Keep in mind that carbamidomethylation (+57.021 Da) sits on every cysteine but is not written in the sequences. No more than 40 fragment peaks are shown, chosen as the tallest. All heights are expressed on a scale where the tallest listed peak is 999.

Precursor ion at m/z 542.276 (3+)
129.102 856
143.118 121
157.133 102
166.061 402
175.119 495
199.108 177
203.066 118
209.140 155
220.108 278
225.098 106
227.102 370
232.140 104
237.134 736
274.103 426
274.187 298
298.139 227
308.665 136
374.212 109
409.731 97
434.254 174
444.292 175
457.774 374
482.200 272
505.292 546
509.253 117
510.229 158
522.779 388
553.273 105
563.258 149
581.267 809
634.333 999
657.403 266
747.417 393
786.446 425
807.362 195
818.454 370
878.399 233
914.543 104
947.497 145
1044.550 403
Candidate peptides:
  VHSDAAPEAIEAMKR - 0.99
Mods: none
Formula: C68H113N21O23S
Calculated mass: 1623.8039 Da
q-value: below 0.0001
Source protein: TIGR02647 family protein (VSAL_I1005, B6EIP6)
Location: 28-42
Residues the ladder does not order: S3-A5, M13-K14
Fragment annotation:
y1	175.119
int. PE-CO	199.108
int. SD	203.066
a2	209.140
int. HS	225.098
int. PE	227.102
b2	237.134
int. SDA	274.103
int. APE	298.139
y5-H2O++	308.665
y6++	374.212
y7++	409.731
y3	434.254
y4	505.292
y14+++	509.253
b5	510.229
y9++	522.779
a6	553.273
b6-H2O	563.258
b6	581.267
y5	634.333
y6	747.417
b8	807.362
y7	818.454
b9	878.399
y8	947.497
y9	1044.550
Another precursor seems to contribute: GLKENVIVGR, 2+, precursor 542.83. Ions: y2 232.140, y4 444.292, y6 657.403, y7 786.446, y8 914.543

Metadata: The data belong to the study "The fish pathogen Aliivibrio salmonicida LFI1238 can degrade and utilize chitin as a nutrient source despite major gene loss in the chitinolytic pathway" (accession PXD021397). The sample comes from Aliivibrio salmonicida LFI1238. Sample details: strain: LFI1238; medium: minimal medium with 1% beta-chitin as sole carbon source; time: mid-exponential phase. Digestion of the proteins employed trypsin. Measured on Q Exactive (HCD).